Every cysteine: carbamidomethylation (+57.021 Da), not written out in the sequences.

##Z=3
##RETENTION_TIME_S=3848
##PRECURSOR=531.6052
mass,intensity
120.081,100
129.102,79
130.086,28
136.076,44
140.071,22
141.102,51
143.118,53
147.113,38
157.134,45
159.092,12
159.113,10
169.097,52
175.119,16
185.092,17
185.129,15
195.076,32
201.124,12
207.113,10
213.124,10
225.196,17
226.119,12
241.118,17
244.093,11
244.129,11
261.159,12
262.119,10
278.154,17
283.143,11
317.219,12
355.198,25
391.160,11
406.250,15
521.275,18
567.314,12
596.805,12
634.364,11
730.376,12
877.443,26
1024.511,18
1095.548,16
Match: ETGIPAFNEIDKMK
Match confidence: almost certain, 99%
Calculated monoisotopic mass: 1591.7916 Da; Cleavages seen: 9 of 13; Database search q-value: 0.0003; From protein: Methyl-accepting chemotaxis protein DmcA (dmcA, F7IV85); Location: 264-277; Species: Treponema denticola; Precursor neutral mass: 1591.794 Da; Stretches of unproven order: E1-I4, N8-E9
What each peak is:
147.113 → y(1)
278.154 → y(2)
406.250 → y(3)
521.275 → y(4)
634.364 → y(5)
877.443 → y(7)
1024.511 → y(8)
1095.548 → y(9)
596.805 → y(10)++
129.102 → y(1)-H2O
130.086 → y(1)-NH3
391.160 → internal FNE
120.081 → immonium F

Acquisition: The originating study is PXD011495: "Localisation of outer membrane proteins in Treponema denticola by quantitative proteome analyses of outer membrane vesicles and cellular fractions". organism=Treponema denticola ATCC 35405. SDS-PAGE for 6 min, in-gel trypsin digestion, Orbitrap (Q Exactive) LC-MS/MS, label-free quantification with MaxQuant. The sample: strain: ATCC 35405. Digestion enzyme: trypsin. Data acquired on Q Exactive.